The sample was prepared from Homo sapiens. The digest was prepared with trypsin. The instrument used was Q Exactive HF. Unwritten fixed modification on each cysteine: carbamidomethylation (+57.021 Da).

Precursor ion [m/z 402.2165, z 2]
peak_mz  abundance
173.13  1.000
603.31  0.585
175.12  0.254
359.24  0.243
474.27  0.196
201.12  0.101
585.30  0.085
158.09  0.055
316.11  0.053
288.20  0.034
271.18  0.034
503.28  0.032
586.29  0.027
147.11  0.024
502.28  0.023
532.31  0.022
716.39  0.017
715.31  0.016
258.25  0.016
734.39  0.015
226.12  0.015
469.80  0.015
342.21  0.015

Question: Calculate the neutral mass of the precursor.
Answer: With 1.00728 as the proton mass, (m/z − 1.00728) × 2 = 802.418 Da.

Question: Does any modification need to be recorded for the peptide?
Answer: No modification to report.

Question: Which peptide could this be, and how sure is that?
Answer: SLEDALR (confidence 0.99)

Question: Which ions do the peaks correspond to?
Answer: 158.09: y1-NH3, 173.13: a2, 175.12: y1, 201.12: b2, 271.18: y2-NH3, 288.20: y2, 316.11: int(EDA), 342.21: y3-NH3, 359.24: y3, 474.27: y4, 585.30: y5-H2O, 603.31: y5, 716.39: y6

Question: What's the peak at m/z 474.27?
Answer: Identity of m/z 474.27: y4 - the last 4 residues (DALR), charge 1+.

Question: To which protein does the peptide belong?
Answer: MICOS complex subunit MIC60 (IMMT, Q16891), residues 223 to 229.